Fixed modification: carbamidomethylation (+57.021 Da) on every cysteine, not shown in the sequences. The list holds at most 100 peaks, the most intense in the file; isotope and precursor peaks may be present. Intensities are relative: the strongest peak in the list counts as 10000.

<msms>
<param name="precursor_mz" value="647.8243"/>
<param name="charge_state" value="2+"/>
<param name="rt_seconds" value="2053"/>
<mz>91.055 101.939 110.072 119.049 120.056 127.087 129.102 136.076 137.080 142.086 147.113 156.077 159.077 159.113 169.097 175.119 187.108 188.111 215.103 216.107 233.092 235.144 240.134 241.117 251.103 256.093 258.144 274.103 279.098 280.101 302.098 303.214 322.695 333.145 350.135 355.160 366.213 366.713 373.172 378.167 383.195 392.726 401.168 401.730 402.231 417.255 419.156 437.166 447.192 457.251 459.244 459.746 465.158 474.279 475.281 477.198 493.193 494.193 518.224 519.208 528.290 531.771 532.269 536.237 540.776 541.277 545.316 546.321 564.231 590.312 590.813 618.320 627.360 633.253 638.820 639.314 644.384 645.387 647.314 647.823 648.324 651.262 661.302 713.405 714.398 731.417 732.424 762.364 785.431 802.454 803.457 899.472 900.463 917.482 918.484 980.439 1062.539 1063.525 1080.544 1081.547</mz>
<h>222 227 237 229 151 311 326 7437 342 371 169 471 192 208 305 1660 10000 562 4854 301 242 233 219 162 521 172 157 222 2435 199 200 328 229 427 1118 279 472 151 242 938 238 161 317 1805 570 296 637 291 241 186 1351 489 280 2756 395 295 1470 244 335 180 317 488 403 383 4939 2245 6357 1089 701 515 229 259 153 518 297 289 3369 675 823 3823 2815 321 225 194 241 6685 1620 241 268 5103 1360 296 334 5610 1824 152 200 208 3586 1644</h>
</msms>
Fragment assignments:
175.119 y1+ +R
303.214 y2+ +K
417.255 y3+ +N
474.279 y4+ +G
545.316 y5+ +A
644.384 y6+ +V
322.695 y6++
731.417 y7+ +S
366.213 y7++
802.454 y8+ +A
401.730 y8++
917.482 y9+ +D
459.244 y9++
1080.544 y10+ +Y
540.776 y10++
590.312 y11++ +V
215.103 b2+ +DV
378.167 b3+ +Y
493.193 b4+ +D
564.231 b5+ +A
651.262 b6+ +S
457.251 y4-NH3+
528.290 y5-NH3+
627.360 y6-NH3+
713.405 y7-H2O+
785.431 y8-NH3+
392.726 y8-H2O++
899.472 y9-H2O+
900.463 y9-NH3+
1062.539 y10-H2O+
1063.525 y10-NH3+
531.771 y10-H2O++
633.253 b6-H2O+
187.108 a2+
536.237 a5+
638.820 prec-H2O++
647.823 prec++
159.077 int. AS
240.134 int. ASV-H2O
251.103 int. YD-CO
256.093 int. DAS-H2O
258.144 int. ASV
274.103 int. DAS
279.098 int. YD
350.135 int. YDA
373.172 int. DASV
437.166 int. YDAS
136.076 Imm-Y
137.080 Imm-Y iso1
188.111 a2+ iso1
216.107 b2+ iso1
280.101 int. YD iso1
366.713 y7++ iso1
402.231 y8++ iso1
459.746 y9++ iso1
475.281 y4+ iso1
494.193 b4+ iso1
532.269 y10-H2O++ iso1
541.277 y10++ iso1
546.321 y5+ iso1
590.813 y11++ iso1
645.387 y6+ iso1
648.324 prec++ iso1
732.424 y7+ iso1
803.457 y8+ iso1
918.484 y9+ iso1
1081.547 y10+ iso1
Proposed sequence: DVYDASVAGNKR (0.99)
PTMs: none; Mass error: +2.1 ppm; Backbone bonds with an ion: 11 of 11; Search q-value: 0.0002; From protein: Acetate kinase (ackA, D8DU70); Organism: Segatella baroniae; Stretches of unproven order: none

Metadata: Sample source (organism): Segatella baroniae B14. Sample details: strain: B14; material: cells; medium: M2-B. Peptides were produced with trypsin as the protease. Setup: Q Exactive HF, HCD.